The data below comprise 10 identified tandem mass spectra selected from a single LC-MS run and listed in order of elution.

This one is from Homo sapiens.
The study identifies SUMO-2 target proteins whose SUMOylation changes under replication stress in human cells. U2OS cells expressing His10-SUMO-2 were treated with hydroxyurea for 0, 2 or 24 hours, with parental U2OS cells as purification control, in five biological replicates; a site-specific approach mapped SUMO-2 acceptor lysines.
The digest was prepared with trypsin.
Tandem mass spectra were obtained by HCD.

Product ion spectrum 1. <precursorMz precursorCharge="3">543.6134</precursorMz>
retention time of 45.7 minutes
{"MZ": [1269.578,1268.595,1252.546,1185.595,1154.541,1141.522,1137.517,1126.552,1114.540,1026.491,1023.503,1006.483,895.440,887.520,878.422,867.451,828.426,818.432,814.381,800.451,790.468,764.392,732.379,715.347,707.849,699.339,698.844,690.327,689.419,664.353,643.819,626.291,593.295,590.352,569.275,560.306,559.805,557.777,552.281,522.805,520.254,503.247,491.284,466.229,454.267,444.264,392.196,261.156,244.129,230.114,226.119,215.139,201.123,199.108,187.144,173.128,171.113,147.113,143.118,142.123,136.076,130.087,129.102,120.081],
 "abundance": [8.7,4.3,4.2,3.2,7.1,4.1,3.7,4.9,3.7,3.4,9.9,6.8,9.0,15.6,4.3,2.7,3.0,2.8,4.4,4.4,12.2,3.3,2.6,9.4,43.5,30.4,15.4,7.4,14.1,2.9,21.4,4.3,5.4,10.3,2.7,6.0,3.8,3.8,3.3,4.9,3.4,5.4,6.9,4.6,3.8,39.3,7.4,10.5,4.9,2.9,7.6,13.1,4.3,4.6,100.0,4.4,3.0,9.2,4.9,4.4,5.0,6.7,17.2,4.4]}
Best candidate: TIQTAFRQYQMNK (very high)
PTMs: none; Bonds covered: 9 of 12
Assigned peaks: 120.081 is imm F, 129.102 is y1-18, 130.087 is y1-17, 136.076 is imm Y, 147.113 is y1, 187.144 is a2, 215.139 is b2, 230.114 is internal-QT, 244.129 is y2-17, 261.156 is y2, 392.196 is y3, 520.254 is y4, 557.777 is y8^2, 593.295 is y9^2, 643.819 is y10^2, 698.844 is y11-18^2, 699.339 is y11-17^2, 707.849 is y11^2, 764.392 is y12^2, 1114.540 is y8

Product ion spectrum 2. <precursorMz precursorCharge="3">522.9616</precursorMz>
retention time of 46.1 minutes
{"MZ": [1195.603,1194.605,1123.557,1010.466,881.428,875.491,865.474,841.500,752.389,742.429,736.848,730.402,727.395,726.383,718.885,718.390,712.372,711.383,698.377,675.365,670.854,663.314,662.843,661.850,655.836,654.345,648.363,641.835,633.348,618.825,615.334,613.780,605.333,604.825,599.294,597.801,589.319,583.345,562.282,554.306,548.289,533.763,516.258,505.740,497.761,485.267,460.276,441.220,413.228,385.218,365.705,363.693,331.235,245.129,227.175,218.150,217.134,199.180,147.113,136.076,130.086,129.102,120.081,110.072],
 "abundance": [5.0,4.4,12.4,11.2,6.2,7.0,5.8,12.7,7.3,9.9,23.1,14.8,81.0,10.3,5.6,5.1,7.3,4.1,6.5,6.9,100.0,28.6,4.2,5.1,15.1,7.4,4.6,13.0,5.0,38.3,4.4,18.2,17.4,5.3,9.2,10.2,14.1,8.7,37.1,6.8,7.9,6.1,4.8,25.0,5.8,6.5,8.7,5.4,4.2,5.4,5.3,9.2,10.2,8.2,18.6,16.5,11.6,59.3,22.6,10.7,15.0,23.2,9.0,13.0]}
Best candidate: ILMVREVHEELAK (very high)
PTMs: none; Bonds covered: 10 of 12
Assigned peaks: 110.072 is imm H, 129.102 is y1-18, 130.086 is y1-17, 147.113 is y1, 199.180 is a2, 218.150 is y2, 227.175 is b2, 331.235 is y3, 363.693 is y6^2, 385.218 is internal-VRE, 413.228 is y7^2, 460.276 is y4, 485.267 is y12^3, 516.258 is internal-MVRE, 554.306 is b9^2, 589.319 is y5, 605.333 is y10^2, 618.825 is b10^2, 661.850 is y11-18^2, 670.854 is y11^2, 675.365 is b11^2, 718.390 is y12-18^2, 718.885 is y12-17^2, 726.383 is y6, 727.395 is y12^2, 742.429 is b6, 841.500 is b7

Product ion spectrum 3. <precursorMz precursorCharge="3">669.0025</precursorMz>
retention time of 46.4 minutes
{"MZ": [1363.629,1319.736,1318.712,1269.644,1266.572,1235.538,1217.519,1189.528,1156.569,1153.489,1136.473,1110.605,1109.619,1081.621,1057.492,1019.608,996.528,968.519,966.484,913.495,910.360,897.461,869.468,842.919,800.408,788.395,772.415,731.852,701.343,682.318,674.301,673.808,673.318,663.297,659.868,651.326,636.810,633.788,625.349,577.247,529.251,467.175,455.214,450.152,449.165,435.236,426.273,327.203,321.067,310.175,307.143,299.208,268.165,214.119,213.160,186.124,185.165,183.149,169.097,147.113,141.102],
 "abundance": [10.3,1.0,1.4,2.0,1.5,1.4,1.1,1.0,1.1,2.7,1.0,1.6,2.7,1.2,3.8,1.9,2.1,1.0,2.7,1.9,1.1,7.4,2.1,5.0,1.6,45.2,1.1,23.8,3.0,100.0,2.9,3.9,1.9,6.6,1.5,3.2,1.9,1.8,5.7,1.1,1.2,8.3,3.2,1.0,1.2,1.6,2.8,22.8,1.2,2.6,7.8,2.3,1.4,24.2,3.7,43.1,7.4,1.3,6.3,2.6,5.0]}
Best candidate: SKN(+0.98)VLVPLSRSC(+57.02)PVC(+57.02)C(+57.02)K (high) or SKNVLVPLSRSC(+57.02)PVC(+57.02)C(+57.02)K with an M+1 precursor (very low)
PTMs: deamidation on N3, carbamidomethylation on C12, carbamidomethylation on C15 and carbamidomethylation on C16; Bonds covered: 10 of 16
Assigned peaks (top candidate): 147.113 is y1, 185.165 is internal-VL-28, 213.160 is internal-VL, 307.143 is y2, 321.067 is internal-C(+57.02)C(+57.02), 449.165 is y3-18, 450.152 is y3-17, 467.175 is y3, 577.247 is y9^2, 633.788 is y10^2, 663.297 is y5, 673.318 is y11-18^2, 673.808 is y11-17^2, 682.318 is y11^2, 701.343 is internal-PLSRSC(+57.02), 731.852 is y12^2, 788.395 is y13^2, 910.360 is y7, 1136.473 is y9-17, 1153.489 is y9, 1266.572 is y10, 1363.629 is y11

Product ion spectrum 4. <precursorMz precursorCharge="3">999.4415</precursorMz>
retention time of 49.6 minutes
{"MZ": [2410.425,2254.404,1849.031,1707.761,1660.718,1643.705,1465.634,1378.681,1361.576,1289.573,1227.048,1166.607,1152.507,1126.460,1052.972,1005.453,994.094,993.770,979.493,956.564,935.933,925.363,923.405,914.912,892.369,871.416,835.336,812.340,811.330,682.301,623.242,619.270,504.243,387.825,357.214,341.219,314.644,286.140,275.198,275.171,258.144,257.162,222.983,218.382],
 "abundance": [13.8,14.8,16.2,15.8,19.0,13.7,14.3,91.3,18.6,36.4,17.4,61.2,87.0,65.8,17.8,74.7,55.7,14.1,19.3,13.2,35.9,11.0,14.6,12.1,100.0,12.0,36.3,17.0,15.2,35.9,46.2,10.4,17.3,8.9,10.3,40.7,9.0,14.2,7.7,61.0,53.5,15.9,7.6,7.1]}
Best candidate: IGDVC(+57.02)HENSNPLENQHFIGSEDNDQK (very high)
PTMs: carbamidomethylation on C5; Bonds covered: 14 of 25
Assigned peaks: 257.162 is y2-18, 258.144 is a3, 275.171 is y2, 286.140 is b3, 504.243 is y4, 619.270 is y5, 682.301 is b6, 811.330 is b7, 835.336 is y7, 892.369 is y8, 935.933 is y16^2, 993.770 is prec-17^3, 1005.453 is y9, 1052.972 is b18^2, 1126.460 is b10, 1152.507 is y10, 1289.573 is y11, 1361.576 is b24^2, 1465.634 is b13, 1643.705 is y14-17, 1660.718 is y14, 1707.761 is b15

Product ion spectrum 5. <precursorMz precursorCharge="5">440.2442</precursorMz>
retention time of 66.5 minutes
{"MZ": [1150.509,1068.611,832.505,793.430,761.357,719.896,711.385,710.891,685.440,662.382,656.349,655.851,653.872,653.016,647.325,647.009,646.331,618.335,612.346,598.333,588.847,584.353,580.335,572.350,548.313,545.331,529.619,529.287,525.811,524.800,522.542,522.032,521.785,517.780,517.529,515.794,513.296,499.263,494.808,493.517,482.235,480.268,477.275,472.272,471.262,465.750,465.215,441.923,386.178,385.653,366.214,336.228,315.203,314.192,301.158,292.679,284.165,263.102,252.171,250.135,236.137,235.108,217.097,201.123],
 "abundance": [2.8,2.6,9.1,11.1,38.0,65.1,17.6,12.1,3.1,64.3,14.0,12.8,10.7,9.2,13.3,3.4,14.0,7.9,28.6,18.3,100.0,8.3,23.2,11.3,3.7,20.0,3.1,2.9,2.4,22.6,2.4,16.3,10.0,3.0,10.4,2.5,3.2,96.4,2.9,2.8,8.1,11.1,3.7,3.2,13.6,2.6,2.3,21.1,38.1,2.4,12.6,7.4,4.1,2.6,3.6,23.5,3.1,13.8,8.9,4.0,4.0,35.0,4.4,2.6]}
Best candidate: INRDLFDFSTRFITRPAK (very high)
PTMs: none; Bonds covered: 11 of 17
Assigned peaks: 201.123 is y2-17, 217.097 is internal-FS-18, 235.108 is internal-FS, 250.135 is b4^2, 263.102 is internal-FD, 315.203 is y3, 386.178 is internal-NRD, 441.923 is y11^3, 480.268 is y12^3, 482.235 is b4-17, 494.808 is y8^2, 499.263 is b4, 529.287 is y13^3, 529.619 is y13^3 isotope, 545.331 is y9^2, 572.350 is y5, 580.335 is y10-17^2, 584.353 is a5, 588.847 is y10^2, 612.346 is b5, 653.872 is y11-17^2, 662.382 is y11^2, 685.440 is y6, 710.891 is y12-18^2, 711.385 is y12-17^2, 719.896 is y12^2, 793.430 is y13^2, 832.505 is y7

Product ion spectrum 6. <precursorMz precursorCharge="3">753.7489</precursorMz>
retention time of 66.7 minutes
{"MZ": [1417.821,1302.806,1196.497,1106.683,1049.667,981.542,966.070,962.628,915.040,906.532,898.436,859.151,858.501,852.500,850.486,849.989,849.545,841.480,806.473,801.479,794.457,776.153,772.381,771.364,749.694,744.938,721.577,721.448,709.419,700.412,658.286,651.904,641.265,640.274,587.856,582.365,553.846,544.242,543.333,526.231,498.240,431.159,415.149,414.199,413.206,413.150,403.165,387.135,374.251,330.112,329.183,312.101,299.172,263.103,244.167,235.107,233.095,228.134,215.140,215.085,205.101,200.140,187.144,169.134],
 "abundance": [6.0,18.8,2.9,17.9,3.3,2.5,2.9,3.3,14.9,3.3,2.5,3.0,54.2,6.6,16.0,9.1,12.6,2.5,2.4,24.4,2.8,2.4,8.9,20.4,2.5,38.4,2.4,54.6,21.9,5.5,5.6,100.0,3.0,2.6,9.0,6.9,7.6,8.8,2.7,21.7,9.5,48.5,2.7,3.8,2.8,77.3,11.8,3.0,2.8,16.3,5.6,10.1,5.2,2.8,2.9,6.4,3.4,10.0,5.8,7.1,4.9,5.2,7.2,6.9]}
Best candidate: (-17.03)-QSMTLNLADPVGSLKPHLRAK (very high)
PTMs: cyclisation to pyroglutamate on the N-terminus; Bonds covered: 13 of 20
Assigned peaks: 187.144 is internal-TL-28, 200.140 is y2-18, 205.101 is internal-MT-28, 215.085 is internal-MT-18, 215.140 is internal-TL, 228.134 is internal-LN, 233.095 is internal-MT, 299.172 is internal-NLA, 312.101 is b3-18, 329.183 is internal-TLN, 330.112 is b3, 374.251 is y3, 403.165 is a4, 413.150 is b4-18, 414.199 is internal-NLAD, 431.159 is b4, 526.231 is b5-18, 544.242 is b5, 553.846 is y10^2, 582.365 is internal-PVGSLK, 640.274 is b6-18, 641.265 is b6-17, 651.904 is y12^2, 658.286 is b6, 700.412 is y13-18^2, 709.419 is y13^2, 721.448 is y6, 744.938 is y14^2, 771.364 is b7, 801.479 is y15^2, 849.545 is y7, 849.989 is y16-17^2, 850.486 is y16-17^2 isotope, 858.501 is y16^2, 906.532 is y17-17^2, 915.040 is y17^2, 962.628 is y8, 1049.667 is y9, 1106.683 is y10, 1302.806 is y12, 1417.821 is y13

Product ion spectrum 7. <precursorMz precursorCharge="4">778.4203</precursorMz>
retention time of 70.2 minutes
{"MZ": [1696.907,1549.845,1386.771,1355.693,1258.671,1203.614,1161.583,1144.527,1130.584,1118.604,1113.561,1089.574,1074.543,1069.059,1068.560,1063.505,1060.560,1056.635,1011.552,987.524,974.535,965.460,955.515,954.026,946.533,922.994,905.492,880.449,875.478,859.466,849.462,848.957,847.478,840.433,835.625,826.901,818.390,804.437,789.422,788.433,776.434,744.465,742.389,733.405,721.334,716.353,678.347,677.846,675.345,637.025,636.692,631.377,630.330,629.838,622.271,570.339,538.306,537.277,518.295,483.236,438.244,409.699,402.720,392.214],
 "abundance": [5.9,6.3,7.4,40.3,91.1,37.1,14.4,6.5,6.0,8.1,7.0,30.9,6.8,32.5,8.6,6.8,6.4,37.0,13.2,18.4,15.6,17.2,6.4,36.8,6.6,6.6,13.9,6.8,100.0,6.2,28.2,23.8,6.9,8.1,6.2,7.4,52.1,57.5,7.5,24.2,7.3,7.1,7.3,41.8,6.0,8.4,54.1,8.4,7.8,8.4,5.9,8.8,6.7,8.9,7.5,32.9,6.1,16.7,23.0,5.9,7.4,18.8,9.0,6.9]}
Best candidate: RSLGVGYAAVDNPIFYKPNTAMLLGDAKK with an M+1 precursor (high)
PTMs: none; Bonds covered: 16 of 28
Assigned peaks: 402.720 is b8^2, 438.244 is b9^2, 518.295 is y5, 570.339 is b6, 629.838 is y12^2, 631.377 is y6, 733.405 is b7, 744.465 is y7, 804.437 is b8, 840.433 is y15-17^2, 847.478 is a9, 848.957 is y15^2, 849.462 is y15^2 isotope, 875.478 is b9, 905.492 is y16^2, 946.533 is y9, 954.026 is y17^2, 974.535 is b10, 1068.560 is y19^2, 1069.059 is y19^2 isotope, 1089.574 is b11, 1203.614 is b12, 1258.671 is y12, 1386.771 is y13, 1549.845 is y14, 1696.907 is y15

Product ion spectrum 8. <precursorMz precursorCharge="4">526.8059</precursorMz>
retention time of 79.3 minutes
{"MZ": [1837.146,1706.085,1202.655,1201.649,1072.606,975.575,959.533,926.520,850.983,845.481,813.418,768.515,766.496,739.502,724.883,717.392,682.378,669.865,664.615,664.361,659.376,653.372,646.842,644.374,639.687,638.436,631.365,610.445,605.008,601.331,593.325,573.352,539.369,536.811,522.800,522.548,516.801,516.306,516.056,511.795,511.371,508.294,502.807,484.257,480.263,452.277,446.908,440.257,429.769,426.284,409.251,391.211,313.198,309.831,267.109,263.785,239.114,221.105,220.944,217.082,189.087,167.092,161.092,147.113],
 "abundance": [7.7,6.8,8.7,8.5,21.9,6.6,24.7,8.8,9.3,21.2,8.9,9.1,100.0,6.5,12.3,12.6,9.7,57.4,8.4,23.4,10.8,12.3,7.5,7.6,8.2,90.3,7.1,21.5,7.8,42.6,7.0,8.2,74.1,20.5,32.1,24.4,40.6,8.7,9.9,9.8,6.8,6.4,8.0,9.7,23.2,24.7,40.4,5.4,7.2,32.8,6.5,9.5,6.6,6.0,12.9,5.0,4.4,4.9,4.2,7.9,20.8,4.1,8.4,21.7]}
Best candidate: (+43.01)-LRLLVQHEINTLRAQEK (very high)
PTMs: carbamylation on the N-terminus; Bonds covered: 11 of 16
Assigned peaks: 147.113 is y1, 239.114 is internal-HE-28, 267.109 is internal-HE, 313.198 is b2, 409.251 is b3-17, 426.284 is b3, 446.908 is y11^3, 452.277 is b7^2, 480.263 is y8^2, 508.294 is b8-17^2, 511.371 is a4, 516.801 is b8^2, 522.548 is prec-17^4, 522.800 is prec-17^4 isotope, 536.811 is y9^2, 539.369 is b4, 573.352 is b9^2, 601.331 is y10^2, 610.445 is a5, 638.436 is b5, 653.372 is b16^3, 669.865 is y11^2, 724.883 is y12-18^2, 766.496 is b6, 845.481 is y7, 850.983 is b14^2, 959.533 is y8, 1072.606 is y9, 1201.649 is y10, 1202.655 is y10 isotope

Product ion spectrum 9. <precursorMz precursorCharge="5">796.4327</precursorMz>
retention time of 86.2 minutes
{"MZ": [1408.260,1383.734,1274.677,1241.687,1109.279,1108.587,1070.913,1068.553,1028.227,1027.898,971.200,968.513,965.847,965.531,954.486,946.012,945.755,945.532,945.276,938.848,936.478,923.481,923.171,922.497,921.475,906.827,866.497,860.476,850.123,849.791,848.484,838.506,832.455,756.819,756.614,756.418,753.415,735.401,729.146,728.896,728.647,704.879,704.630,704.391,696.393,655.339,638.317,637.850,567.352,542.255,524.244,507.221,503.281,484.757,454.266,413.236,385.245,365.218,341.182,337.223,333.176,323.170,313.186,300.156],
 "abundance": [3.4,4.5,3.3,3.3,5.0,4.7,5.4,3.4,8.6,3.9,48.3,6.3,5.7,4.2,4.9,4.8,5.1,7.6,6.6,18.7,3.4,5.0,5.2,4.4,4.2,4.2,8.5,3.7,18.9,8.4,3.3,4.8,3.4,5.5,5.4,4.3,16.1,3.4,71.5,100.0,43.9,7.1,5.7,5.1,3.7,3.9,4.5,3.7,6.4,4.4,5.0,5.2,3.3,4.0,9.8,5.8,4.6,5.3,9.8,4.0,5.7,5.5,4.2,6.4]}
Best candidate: SNPGSVIIEGLPPGIPFRKPC(+57.02)TFGSQNLERILAVADK (high)
PTMs: carbamidomethylation on C21; Bonds covered: 11 of 36
Assigned peaks: 300.156 is internal-IEG, 333.176 is y3, 341.182 is internal-PGSV, 365.218 is internal-GLPP, 413.236 is internal-IIEG, 454.266 is internal-PGSVI, 503.281 is y5, 524.244 is b6-18, 542.255 is b6, 567.352 is internal-PGSVII, 638.317 is b7-17, 655.339 is b7, 728.896 is y13^2, 849.791 is y22^3, 850.123 is y22^3 isotope, 936.478 is b10-18, 938.848 is y25^3, 954.486 is b10, 971.200 is y26^3, 1027.898 is y28^3, 1028.227 is y28^3 isotope, 1070.913 is y29^3, 1108.587 is y30^3

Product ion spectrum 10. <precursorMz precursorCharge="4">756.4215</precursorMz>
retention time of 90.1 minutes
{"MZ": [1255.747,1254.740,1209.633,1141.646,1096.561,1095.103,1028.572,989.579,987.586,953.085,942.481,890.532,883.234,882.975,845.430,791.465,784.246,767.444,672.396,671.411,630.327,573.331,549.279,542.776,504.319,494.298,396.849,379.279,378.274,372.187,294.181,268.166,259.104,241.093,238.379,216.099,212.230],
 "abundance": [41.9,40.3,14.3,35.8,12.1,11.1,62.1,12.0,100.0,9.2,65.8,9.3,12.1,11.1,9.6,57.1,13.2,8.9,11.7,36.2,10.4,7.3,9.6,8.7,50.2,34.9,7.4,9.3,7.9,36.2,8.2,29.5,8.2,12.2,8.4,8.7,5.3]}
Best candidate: ALREWATNPGLFSQPVPAVPVSSIPLFK with an M+1 precursor (high)
PTMs: none; Bonds covered: 9 of 27
Assigned peaks: 216.099 is internal-TN, 268.166 is internal-PGL, 294.181 is y2, 494.298 is y9^2, 504.319 is y4, 630.327 is internal-PGLFSQ, 791.465 is y7, 890.532 is y8, 942.481 is b8, 987.586 is y9, 1096.561 is b10, 1209.633 is b11, 1254.740 is y12, 1255.747 is y12 isotope